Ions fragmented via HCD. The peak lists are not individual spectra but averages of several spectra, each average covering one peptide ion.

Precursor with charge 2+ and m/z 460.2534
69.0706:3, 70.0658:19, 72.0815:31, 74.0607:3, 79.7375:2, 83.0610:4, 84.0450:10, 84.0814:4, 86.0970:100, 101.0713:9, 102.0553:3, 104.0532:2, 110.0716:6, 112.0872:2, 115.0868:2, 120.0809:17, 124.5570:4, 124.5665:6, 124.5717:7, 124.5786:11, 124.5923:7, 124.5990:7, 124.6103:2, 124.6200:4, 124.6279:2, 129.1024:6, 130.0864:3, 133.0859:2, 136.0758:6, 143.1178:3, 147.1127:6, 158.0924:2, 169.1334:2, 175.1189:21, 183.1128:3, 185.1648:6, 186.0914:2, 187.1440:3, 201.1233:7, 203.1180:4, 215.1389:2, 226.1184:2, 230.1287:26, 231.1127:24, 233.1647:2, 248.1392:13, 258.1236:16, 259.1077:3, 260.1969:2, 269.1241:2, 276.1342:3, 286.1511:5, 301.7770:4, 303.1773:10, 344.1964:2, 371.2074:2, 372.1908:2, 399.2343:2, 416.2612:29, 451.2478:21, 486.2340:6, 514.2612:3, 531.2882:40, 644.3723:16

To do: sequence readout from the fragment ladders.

Precursor m/z = 460.2534, charge = 2+, neutral mass = 918.492 Da.

y ions: C-terminus first, starting mass water plus a proton (19.018):
y1 175.1189: +156.1011 = R
y2 303.1773: +128.0584 = Q
y3 416.2612: +113.0839 = L/I
y4 531.2882: +115.0270 = D
y5 644.3723: +113.0841 = L/I
Step from the final y ion to the whole peptide (MH+): 275.13 = possibly F + Q, or K + M(+15.99) (order not shown)

Result: <gap 275.13>LDLQR, incomplete where a mass is shown. Any L could be I.

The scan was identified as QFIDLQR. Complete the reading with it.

Gap 275.13 -> QF (275.127)
The peptide's calculated mass is 918.492 Da.

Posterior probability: 99%
Fragment annotation: 84.0450 is imm Q-NH3, 86.0970 is imm L/I, 101.0713 is a1, 112.0872 is imm R-NH3, 120.0809 is imm F, 158.0924 is y1-NH3, 175.1189 is y1, 248.1392 is a2, 258.1236 is b2-H2O, 259.1077 is b2-NH3, 276.1342 is b2, 286.1511 is y2-NH3, 303.1773 is y2, 371.2074 is b3-H2O, 372.1908 is b3-NH3, 399.2343 is y3-NH3, 416.2612 is y3, 451.2478 is precursor-H2O 2+, 486.2340 is b4-H2O, 514.2612 is y4-NH3, 531.2882 is y4, 644.3723 is y5